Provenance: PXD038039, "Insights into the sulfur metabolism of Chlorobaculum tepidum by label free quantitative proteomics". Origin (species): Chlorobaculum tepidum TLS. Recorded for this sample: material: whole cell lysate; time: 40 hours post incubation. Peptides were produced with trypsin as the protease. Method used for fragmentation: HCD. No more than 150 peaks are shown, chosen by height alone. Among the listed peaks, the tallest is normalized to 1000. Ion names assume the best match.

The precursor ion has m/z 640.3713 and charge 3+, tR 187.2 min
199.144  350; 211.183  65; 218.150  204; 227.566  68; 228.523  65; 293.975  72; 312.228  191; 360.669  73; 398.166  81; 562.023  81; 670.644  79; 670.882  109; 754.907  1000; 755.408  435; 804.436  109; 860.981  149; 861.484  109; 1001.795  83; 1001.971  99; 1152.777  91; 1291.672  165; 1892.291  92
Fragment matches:
- b2, 199.144
- y2, 218.150
- b3, 312.228
- y16 2+, 754.907
- y16 2+ isotope, 755.408
- y17 2+, 804.436
- y18 2+, 860.981
- y18 2+ isotope, 861.484
Rank 1: VVLVPGLGLFGLGLSAADAK + a sodium ion in place of a proton (+21.982 Da) (site open) (0.40)